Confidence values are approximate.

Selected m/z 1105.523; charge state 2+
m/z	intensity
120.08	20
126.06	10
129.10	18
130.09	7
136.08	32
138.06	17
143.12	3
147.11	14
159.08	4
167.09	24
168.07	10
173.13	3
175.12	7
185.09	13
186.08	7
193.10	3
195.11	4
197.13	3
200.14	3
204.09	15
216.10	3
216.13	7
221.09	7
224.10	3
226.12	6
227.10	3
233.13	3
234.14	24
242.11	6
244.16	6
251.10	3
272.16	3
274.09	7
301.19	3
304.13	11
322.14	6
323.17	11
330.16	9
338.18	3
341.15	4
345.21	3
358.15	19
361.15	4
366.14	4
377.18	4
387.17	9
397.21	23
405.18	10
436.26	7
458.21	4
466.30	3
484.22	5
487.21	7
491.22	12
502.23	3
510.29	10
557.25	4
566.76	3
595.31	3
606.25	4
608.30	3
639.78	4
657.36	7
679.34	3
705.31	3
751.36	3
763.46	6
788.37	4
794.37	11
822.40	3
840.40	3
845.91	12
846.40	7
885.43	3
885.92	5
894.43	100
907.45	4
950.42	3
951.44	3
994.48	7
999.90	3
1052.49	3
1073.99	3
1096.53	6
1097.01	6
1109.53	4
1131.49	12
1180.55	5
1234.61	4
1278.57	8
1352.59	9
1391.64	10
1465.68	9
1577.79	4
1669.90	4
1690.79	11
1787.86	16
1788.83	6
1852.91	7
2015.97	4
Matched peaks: y1 = 147.11, y2 = 234.14, y3 = 397.21, y4 = 510.29, y5 = 657.36, y7 = 907.45, y8 = 994.48, y9 = 1109.53, y10 = 1180.55, y11 = 1352.59, y12 = 1465.68, y14 = 1690.79, y14^2+ = 845.91, y15 = 1787.86, y15^2+ = 894.43, b2 = 221.09, b3 = 322.14, y1-H2O = 129.10, y1-NH3 = 130.09, y2-H2O = 216.13, y13-H2O^2+ = 788.37, y15-H2O^2+ = 885.43, y15-NH3^2+ = 885.92, b3-H2O = 304.13, b4-H2O = 405.18, b5-H2O = 502.23, a2 = 193.10, precursor-H2O^2+ = 1096.53, precursor-NH3^2+ = 1097.01, int GT = 159.08, int PP = 195.11, int PQ = 226.12, int SY = 251.10, int PPQ = 323.17, int PPQL = 436.26, int PPQLD(cam) = 608.30, int PPQLD(cam)A = 679.34, immonium F = 120.08, immonium Y = 136.08
Peptide call: YGTTPPQLD(cam)ADSSYFLYSK (strong, 90%)
Formula: C101H144N22O34; Calculated mass: 2209.0215 Da; Intensity explained: 55%; Backbone bonds with an ion: 15 of 18; Measured neutral mass: 2209.031 Da; Order taken from the database: Y1-G2, P6-Q7, S13-Y14

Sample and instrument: Proteins were subjected to digestion with trypsin. Spectra were acquired by HCD fragmentation; the instrument was Q Exactive HF.